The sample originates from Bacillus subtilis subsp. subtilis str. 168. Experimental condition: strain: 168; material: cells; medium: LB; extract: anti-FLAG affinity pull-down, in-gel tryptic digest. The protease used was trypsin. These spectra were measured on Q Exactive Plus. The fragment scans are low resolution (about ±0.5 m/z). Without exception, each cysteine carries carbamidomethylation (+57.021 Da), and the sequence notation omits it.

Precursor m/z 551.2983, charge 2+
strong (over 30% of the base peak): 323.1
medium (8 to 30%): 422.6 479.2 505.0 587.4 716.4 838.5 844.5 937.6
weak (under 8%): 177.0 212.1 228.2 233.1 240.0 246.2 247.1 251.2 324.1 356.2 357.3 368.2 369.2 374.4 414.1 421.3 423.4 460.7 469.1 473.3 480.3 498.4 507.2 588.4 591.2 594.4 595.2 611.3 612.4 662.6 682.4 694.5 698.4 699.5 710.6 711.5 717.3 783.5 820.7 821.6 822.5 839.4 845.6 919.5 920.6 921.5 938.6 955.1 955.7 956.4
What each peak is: 228.2 y2-H2O, 240.0 b2-H2O, 246.2 y2, 356.2 y3-H2O, 357.3 y3-NH3, 368.2 b3-H2O, 374.4 y3, 422.6 y7^2+, 473.3 y4, 587.4 y5, 588.4 y5 M+1, 611.3 b5-H2O, 698.4 y6-H2O, 699.5 y6-H2O M+1, 716.4 y6, 717.3 y6 M+1, 838.5 b7-H2O, 844.5 y7, 845.6 y7 M+1, 937.6 b8-H2O, 956.4 y8-NH3
Shortlist:
* QEKENVQVK, almost certain
Mods: none
Elemental formula: C46H80N14O17
Monoisotopic mass: 1100.5826 Da
Mass error: -0.5 ppm
Explained intensity: 34%
Bonds covered: 6 of 8
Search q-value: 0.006
Protein match: Uncharacterized protein YabN (yabN, P37556)
Species: Bacillus subtilis
Stretches of unproven order: Q1-E2, V8-K9